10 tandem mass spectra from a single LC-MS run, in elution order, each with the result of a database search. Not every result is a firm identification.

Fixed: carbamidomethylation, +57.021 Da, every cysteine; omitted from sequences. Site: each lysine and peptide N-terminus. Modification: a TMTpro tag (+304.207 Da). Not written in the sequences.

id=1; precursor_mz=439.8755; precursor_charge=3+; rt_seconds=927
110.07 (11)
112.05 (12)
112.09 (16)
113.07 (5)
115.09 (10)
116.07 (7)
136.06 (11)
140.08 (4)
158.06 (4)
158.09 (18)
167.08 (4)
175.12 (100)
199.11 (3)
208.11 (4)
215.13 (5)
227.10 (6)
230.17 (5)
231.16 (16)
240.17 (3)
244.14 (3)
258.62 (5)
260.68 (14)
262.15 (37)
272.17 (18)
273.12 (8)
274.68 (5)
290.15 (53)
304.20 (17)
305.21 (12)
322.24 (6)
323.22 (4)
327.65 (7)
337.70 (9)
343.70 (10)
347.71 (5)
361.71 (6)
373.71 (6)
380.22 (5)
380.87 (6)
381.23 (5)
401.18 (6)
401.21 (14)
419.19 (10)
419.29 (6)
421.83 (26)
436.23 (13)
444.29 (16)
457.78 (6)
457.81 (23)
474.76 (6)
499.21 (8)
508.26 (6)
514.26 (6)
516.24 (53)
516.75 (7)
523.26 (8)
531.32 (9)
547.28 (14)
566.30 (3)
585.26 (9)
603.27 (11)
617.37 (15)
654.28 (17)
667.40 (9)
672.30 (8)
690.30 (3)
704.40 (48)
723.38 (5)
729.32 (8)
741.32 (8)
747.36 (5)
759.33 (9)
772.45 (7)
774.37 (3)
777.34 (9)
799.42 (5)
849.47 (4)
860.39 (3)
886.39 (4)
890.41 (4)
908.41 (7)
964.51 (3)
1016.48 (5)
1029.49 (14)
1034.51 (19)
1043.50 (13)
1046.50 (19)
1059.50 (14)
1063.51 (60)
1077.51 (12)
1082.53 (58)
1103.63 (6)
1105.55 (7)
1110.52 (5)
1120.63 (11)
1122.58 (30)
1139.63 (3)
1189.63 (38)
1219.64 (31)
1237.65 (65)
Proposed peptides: {"RSS[+79.9663]SPEDR": "55%", "RSSS[+79.9663]PEDR": "35%", "RS[+79.9663]SSPEDR": "5%"}
The peaks do not settle the modification site.
Marked peaks for the leading candidate:
mz,ion
175.12,y1
290.15,y2
419.19,y3
516.24,y4
258.62,y4^2+
603.27,y5
231.16,b1^2+
274.68,b2^2+
158.09,y1-NH3
273.12,y2-NH3
401.18,y3-H2O
499.21,y4-NH3
585.26,y5-H2O
672.30,y6-H3PO4
759.33,y7-H3PO4
531.32,b2-NH3
617.37,b3-H3PO4
704.40,b4-H3PO4
523.26,b7-H3PO4^2+
112.09,immonium R-NH3
305.21,cleaved tag

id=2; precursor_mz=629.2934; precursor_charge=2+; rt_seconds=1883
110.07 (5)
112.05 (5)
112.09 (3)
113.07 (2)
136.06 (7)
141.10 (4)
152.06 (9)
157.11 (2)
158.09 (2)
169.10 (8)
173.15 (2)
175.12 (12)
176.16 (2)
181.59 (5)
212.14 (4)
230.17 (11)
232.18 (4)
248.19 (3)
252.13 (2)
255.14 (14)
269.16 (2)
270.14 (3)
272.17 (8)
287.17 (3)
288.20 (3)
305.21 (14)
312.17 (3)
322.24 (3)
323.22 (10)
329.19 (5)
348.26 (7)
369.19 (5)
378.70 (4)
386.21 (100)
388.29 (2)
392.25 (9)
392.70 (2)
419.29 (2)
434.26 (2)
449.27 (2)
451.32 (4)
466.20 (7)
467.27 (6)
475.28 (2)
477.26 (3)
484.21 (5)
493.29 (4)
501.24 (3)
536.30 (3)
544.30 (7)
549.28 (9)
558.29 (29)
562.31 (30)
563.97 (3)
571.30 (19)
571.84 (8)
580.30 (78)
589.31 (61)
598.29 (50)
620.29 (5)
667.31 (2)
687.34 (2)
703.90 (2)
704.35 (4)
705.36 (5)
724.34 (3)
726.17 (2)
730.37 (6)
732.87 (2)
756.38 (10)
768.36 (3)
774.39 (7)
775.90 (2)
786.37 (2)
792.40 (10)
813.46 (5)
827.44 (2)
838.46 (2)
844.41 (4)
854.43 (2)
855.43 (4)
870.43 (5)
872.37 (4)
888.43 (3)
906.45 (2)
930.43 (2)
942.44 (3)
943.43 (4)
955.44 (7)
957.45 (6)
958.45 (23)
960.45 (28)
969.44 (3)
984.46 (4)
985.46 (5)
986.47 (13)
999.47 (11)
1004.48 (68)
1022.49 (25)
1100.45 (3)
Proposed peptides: {"STS[+79.9663]PDGGPR": "99%"}
Marked peaks:
mz,ion
175.12,y1
272.17,y2
329.19,y3
386.21,y4
501.24,y5
598.29,y6
392.25,b1
493.29,b2
872.37,b5
157.11,y1-H2O
158.09,y1-NH3
255.14,y2-NH3
312.17,y3-NH3
369.19,y4-NH3
484.21,y5-NH3
667.31,y7-H3PO4
768.36,y8-H3PO4
475.28,b2-H2O
562.31,b3-H3PO4
774.39,b5-H3PO4
888.43,b7-H3PO4
580.30,p-H3PO4^2+
620.29,p-H2O^2+
112.09,immonium R-NH3
305.21,cleaved tag

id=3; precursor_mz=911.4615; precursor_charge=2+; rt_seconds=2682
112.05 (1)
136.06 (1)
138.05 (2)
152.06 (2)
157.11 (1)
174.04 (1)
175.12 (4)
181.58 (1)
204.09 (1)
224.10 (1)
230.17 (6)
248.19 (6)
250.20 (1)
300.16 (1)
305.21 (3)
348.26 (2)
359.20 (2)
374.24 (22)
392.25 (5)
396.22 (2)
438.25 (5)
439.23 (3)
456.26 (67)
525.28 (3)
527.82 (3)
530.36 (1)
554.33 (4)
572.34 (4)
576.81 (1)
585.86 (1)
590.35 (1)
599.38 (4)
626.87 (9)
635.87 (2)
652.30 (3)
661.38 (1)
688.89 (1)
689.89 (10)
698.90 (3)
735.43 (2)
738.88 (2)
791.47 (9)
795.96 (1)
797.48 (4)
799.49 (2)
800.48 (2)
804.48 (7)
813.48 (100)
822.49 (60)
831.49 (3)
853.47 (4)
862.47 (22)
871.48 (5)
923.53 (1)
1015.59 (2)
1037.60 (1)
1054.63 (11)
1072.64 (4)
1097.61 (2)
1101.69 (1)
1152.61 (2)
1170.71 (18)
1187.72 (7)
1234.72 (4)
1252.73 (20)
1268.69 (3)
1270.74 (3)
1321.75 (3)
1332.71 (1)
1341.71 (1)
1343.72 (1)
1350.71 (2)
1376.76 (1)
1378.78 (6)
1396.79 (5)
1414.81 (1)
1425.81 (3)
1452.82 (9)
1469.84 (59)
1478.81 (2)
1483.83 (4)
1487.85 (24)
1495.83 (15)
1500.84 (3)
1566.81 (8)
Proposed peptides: {"S[+79.9663]PTPKS[+79.9663]PPSR": "99%"}
Marked peaks:
mz,ion
175.12,y1
359.20,y3
456.26,y4
1152.61,y7
576.81,y7^2+
1350.71,y9
157.11,y1-H2O
438.25,y4-H2O
439.23,y4-NH3
525.28,y5-H3PO4
1054.63,y7-H3PO4
527.82,y7-H3PO4^2+
1252.73,y9-H3PO4
1332.71,y9-H2O
626.87,y9-H3PO4^2+
572.34,b3-H3PO4
652.30,b3-H2O
1101.69,b5-H3PO4
1268.69,b6-H3PO4
862.47,p-H3PO4^2+
305.21,cleaved tag

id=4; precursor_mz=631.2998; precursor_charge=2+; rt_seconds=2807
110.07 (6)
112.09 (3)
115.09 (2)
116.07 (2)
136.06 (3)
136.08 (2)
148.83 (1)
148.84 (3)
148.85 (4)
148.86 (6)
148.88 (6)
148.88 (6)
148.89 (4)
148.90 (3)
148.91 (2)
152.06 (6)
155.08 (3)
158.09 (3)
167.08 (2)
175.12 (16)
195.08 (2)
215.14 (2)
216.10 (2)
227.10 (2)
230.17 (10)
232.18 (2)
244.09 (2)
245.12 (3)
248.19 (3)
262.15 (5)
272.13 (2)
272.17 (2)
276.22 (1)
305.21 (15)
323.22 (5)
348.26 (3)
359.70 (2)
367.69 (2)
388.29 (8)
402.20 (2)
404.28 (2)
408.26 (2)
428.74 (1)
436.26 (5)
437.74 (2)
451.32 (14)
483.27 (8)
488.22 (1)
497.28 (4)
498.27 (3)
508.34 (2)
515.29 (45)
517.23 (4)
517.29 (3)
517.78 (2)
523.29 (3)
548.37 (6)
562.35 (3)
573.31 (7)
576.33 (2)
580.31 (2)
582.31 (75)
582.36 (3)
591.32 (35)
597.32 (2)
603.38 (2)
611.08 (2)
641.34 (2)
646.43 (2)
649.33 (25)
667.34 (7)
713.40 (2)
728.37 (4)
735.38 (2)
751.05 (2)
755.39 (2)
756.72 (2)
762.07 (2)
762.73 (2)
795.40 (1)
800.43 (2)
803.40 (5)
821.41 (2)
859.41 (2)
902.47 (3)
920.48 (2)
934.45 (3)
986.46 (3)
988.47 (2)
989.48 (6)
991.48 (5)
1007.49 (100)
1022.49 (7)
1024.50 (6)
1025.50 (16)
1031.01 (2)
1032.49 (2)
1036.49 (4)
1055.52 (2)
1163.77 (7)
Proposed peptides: {"MSGS[+79.9663]PGVSR": "99%"}
Marked peaks:
mz,ion
175.12,y1
262.15,y2
515.29,y5
436.26,b1
523.29,b2
580.31,b3
158.09,y1-NH3
245.12,y2-NH3
497.28,y5-H2O
498.27,y5-NH3
641.34,y7-H3PO4
728.37,y8-H3PO4
649.33,b4-H3PO4
803.40,b6-H3PO4
902.47,b7-H3PO4
408.26,a1
582.31,p-H3PO4^2+
112.09,immonium R-NH3
305.21,cleaved tag

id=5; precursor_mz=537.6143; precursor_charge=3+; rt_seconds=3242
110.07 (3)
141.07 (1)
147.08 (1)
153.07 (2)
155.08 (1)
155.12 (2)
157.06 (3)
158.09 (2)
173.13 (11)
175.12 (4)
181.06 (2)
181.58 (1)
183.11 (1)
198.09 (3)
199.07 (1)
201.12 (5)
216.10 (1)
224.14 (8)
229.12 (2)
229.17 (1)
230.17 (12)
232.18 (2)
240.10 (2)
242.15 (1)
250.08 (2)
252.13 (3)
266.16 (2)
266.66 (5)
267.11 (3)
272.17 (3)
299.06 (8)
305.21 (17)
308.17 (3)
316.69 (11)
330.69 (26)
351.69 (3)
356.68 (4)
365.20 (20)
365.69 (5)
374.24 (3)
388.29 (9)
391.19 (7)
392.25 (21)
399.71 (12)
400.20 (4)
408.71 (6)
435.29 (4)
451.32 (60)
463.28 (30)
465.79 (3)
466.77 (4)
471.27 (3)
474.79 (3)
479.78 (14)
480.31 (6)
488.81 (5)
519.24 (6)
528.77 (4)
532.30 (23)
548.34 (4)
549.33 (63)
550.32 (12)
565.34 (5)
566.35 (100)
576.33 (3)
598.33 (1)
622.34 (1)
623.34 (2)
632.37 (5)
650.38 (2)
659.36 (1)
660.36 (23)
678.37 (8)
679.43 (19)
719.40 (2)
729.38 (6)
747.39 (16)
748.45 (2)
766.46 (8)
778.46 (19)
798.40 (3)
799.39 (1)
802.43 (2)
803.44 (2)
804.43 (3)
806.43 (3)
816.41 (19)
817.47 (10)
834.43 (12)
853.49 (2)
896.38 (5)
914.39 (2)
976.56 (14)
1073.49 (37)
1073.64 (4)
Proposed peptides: {"SAS[+79.9663]QSSLDK": "55%", "SASQS[+79.9663]SLDK": "45%"}
The peaks do not settle the modification site.
Marked peaks for the leading candidate:
mz,ion
451.32,y1
566.35,y2
679.43,y3
766.46,y4
853.49,y5
392.25,b1
463.28,b2
548.34,y2-H2O
748.45,y4-H2O
532.30,b3-H3PO4
660.36,b4-H3PO4
747.39,b5-H3PO4
834.43,b6-H3PO4
914.39,b6-H2O
435.29,a2
173.13,internal-SL-CO
183.11,internal-SL-H2O
198.09,internal-QS-H2O
201.12,internal-SL
216.10,internal-QS
229.12,internal-LD
305.21,cleaved tag

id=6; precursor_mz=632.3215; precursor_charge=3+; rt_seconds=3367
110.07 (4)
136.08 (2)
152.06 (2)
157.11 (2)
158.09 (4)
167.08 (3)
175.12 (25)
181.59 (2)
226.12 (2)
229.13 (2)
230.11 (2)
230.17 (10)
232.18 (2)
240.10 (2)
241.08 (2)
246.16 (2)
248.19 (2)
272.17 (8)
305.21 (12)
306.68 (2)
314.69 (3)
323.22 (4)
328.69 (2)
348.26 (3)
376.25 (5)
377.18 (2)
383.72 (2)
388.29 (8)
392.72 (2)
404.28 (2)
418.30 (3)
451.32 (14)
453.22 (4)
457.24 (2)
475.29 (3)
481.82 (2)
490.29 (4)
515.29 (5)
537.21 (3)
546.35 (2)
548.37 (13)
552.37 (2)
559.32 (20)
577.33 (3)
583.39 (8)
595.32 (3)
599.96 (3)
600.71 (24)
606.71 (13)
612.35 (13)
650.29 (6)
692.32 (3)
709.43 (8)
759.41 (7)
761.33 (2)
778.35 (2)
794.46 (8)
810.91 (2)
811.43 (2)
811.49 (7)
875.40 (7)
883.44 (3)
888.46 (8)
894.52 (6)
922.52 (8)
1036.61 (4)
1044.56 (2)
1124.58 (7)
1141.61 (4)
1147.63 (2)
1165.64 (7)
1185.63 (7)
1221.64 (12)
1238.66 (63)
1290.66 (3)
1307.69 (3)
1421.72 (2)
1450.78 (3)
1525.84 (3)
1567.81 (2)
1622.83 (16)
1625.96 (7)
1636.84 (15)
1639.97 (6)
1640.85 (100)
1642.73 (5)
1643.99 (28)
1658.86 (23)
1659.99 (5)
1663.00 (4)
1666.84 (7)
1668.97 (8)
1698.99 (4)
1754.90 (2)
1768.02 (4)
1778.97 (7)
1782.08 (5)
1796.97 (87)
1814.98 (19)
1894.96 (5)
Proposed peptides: {"ANS[+79.9663]PPREFPPATAR": "99%"}
Marked peaks:
mz,ion
175.12,y1
246.16,y2
515.29,y5
612.35,y6
306.68,y6^2+
759.41,y7
888.46,y8
1044.56,y9
1141.61,y10
1238.66,y11
376.25,b1
490.29,b2
157.11,y1-H2O
158.09,y1-NH3
229.13,y2-NH3
595.32,y6-NH3
1124.58,y10-NH3
1221.64,y11-NH3
1307.69,y12-H3PO4
1421.72,y13-H3PO4
559.32,b3-H3PO4
1185.63,b8-H3PO4
1450.78,b11-H3PO4
348.26,a1
1894.96,p
305.21,cleaved tag

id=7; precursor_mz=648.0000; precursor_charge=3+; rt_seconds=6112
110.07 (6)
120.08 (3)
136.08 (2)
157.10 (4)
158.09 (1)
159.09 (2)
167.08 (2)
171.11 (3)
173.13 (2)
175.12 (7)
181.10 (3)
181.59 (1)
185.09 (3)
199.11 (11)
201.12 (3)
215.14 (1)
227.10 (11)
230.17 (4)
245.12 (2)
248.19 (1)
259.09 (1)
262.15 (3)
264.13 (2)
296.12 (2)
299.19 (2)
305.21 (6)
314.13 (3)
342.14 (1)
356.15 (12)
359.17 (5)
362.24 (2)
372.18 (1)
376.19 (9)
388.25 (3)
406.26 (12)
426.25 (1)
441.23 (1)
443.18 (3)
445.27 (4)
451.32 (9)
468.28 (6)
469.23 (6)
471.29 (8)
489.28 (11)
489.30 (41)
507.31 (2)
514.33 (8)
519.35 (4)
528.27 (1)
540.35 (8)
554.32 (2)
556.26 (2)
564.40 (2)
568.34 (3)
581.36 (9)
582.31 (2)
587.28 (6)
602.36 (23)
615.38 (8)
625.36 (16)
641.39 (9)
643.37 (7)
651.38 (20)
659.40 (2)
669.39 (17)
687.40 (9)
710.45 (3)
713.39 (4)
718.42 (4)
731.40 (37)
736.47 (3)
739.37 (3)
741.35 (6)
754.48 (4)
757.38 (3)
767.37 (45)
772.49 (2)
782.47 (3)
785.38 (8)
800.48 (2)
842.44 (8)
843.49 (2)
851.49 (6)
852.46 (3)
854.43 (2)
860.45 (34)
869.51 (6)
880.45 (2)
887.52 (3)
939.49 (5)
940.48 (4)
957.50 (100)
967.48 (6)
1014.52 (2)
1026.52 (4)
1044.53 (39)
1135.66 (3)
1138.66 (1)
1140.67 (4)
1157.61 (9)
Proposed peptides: {"TT[+79.9663]PTLSPEELLNSR": "99%"}
Marked peaks:
mz,ion
175.12,y1
262.15,y2
376.19,y3
489.28,y4
602.36,y5
731.40,y6
860.45,y7
957.50,y8
1044.53,y9
1157.61,y10
406.26,b1
587.28,b2
785.38,b4
158.09,y1-NH3
245.12,y2-NH3
359.17,y3-NH3
713.39,y6-H2O
842.44,y7-H2O
939.49,y8-H2O
940.48,y8-NH3
1026.52,y9-H2O
489.30,b2-H3PO4
687.40,b4-H3PO4
767.37,b4-H2O
800.48,b5-H3PO4
880.45,b5-H2O
887.52,b6-H3PO4
967.48,b6-H2O
757.38,a4
157.10,internal-SP-CO
167.08,internal-SP-H2O
171.11,internal-PT-CO
173.13,internal-LS-CO
181.10,internal-PT-H2O
185.09,internal-SP
199.11,internal-PT
201.12,internal-LS
215.14,internal-TL
227.10,internal-PE
259.09,internal-EE
296.12,internal-SPE-H2O
314.13,internal-SPE
356.15,internal-PEE
372.18,internal-EEL
443.18,internal-SPEE
469.23,internal-PEEL
582.31,internal-PEELL
305.21,cleaved tag

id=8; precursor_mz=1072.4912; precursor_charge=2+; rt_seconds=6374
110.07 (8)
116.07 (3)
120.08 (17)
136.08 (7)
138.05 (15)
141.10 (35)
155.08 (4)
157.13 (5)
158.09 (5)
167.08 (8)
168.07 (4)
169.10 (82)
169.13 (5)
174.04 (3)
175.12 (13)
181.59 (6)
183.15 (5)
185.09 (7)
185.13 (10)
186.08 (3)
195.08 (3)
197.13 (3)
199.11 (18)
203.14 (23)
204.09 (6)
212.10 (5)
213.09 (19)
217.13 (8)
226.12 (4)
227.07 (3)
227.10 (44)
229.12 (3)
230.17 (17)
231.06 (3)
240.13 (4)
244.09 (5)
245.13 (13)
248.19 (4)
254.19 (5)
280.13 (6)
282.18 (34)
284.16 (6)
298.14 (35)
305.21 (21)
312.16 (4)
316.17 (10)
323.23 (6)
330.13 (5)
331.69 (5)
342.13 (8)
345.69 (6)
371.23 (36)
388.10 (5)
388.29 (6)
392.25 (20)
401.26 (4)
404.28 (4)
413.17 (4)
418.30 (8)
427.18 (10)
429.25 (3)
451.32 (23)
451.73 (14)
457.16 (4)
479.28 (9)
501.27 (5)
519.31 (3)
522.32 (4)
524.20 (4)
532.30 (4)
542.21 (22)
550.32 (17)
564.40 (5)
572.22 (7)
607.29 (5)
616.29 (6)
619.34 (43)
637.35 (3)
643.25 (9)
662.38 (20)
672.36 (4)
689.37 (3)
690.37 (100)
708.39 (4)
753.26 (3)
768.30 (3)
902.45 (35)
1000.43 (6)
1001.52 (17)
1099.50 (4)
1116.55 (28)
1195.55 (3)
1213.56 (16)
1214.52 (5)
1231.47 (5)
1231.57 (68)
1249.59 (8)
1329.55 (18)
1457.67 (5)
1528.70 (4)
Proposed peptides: {"SSAS[+79.9663]APDVDDPEAFPALA": "99%"}
Marked peaks:
mz,ion
203.14,y2
371.23,y4
392.25,b1
479.28,b2
550.32,b3
1000.43,b7
1099.50,b8
1214.52,b9
1329.55,b10
185.13,y2-H2O
532.30,b3-H2O
619.34,b4-H3PO4
690.37,b5-H3PO4
902.45,b7-H3PO4
1001.52,b8-H3PO4
1116.55,b9-H3PO4
1231.57,b10-H3PO4
1457.67,b12-H3PO4
1528.70,b13-H3PO4
522.32,a3
280.13,internal-PEA-H2O
282.18,internal-PAL
298.14,internal-PEA
312.16,internal-PDV
316.17,internal-AFP
330.13,internal-DVD
342.13,internal-DPE
413.17,internal-DPEA
427.18,internal-PDVD
429.25,internal-FPAL
457.16,internal-DDPE
542.21,internal-PDVDD
120.08,immonium F
305.21,cleaved tag

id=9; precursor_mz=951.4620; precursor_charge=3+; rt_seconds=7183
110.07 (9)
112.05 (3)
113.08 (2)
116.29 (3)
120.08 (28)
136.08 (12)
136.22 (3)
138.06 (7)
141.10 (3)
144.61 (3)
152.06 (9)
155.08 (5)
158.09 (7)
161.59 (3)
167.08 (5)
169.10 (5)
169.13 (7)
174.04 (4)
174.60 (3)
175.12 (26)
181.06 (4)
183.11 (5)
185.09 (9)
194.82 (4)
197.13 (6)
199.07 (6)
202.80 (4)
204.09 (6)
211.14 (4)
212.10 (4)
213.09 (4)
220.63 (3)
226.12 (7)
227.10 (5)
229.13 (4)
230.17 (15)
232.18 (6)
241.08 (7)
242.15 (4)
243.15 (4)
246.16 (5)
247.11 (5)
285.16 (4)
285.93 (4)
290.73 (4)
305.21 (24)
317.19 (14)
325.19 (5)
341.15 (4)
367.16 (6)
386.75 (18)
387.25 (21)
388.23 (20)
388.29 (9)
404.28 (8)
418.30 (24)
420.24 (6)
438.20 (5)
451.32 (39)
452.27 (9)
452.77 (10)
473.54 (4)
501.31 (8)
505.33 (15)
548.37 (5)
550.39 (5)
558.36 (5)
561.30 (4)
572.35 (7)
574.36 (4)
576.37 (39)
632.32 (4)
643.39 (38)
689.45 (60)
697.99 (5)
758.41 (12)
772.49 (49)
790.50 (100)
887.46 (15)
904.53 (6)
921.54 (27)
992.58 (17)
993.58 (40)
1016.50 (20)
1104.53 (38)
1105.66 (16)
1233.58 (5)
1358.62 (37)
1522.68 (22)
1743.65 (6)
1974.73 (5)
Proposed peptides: {"LSAITMALQYGSES[+79.9663]EEDAALAAAR": "70%", "LSAITMALQYGS[+79.9663]ESEEDAALAAAR": "25%"}
The peaks do not settle the modification site.
Marked peaks for the leading candidate:
mz,ion
175.12,y1
246.16,y2
317.19,y3
388.23,y4
501.31,y5
572.35,y6
643.39,y7
758.41,y8
887.46,y9
1016.50,y10
418.30,b1
505.33,b2
576.37,b3
689.45,b4
790.50,b5
921.54,b6
992.58,b7
1105.66,b8
158.09,y1-NH3
229.13,y2-NH3
1358.62,y14-H3PO4
558.36,b3-H2O
772.49,b5-H2O
548.37,a3
242.15,internal-LQ
136.08,immonium Y
305.21,cleaved tag

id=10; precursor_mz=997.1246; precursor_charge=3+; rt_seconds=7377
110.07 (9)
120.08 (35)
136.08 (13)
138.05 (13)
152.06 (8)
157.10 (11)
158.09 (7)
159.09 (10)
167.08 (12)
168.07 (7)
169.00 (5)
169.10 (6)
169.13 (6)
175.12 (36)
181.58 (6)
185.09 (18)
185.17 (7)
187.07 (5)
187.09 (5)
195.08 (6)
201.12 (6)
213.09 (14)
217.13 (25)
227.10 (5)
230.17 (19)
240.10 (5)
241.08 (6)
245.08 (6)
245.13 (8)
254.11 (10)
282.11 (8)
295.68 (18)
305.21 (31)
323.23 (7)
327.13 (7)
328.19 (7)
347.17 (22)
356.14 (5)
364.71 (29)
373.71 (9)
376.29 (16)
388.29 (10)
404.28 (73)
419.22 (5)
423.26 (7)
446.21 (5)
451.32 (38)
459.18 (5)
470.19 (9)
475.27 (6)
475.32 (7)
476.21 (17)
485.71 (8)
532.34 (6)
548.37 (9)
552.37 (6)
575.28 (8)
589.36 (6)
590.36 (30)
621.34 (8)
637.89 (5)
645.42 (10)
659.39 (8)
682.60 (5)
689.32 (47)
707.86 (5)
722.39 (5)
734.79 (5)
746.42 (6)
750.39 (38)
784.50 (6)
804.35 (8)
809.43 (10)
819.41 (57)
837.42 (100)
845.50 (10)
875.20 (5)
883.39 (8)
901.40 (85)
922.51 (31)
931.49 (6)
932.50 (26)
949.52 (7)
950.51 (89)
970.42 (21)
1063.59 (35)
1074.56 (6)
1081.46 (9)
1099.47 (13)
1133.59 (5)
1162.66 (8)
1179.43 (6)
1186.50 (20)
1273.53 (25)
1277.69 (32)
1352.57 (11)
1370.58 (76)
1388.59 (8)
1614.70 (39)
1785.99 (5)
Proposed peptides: {"VWCSIIVDPFPSSES[+79.9663]PDNVEGDR": "99%"}
Marked peaks:
mz,ion
175.12,y1
347.17,y3
476.21,y4
575.28,y5
689.32,y6
804.35,y7
901.40,y8
734.79,y13^2+
404.28,b1
590.36,b2
750.39,b3
837.42,b4
950.51,b5
1063.59,b6
1162.66,b7
1277.69,b8
158.09,y1-NH3
459.18,y4-NH3
883.39,y8-H2O
970.42,y9-H3PO4
485.71,y9-H3PO4^2+
1099.47,y10-H3PO4
1179.43,y10-H2O
1186.50,y11-H3PO4
1273.53,y12-H3PO4
1370.58,y13-H3PO4
1614.70,y15-H3PO4
819.41,b4-H2O
932.50,b5-H2O
376.29,a1
722.39,a3
809.43,a4
922.51,a5
157.10,internal-PS-CO
167.08,internal-PS-H2O
185.09,internal-PS
187.07,internal-EG
201.12,internal-SI
213.09,internal-DP
217.13,internal-PF-CO
245.13,internal-PF
327.13,internal-PDN
328.19,internal-IVD
120.08,immonium F
159.09,immonium W
305.21,cleaved tag

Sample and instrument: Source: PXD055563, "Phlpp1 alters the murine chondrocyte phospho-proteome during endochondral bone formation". The biological material was derived from Mus musculus. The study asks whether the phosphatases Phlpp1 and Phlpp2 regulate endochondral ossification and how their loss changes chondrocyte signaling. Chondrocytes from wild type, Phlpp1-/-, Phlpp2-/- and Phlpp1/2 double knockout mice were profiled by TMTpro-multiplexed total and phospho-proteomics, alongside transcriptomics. Recorded for this sample: material: chondrocytes; extract: phosphopeptide enriched (Fe-NTA); fraction: 05. Digestion: trypsin. Data acquired on Orbitrap Fusion Lumos.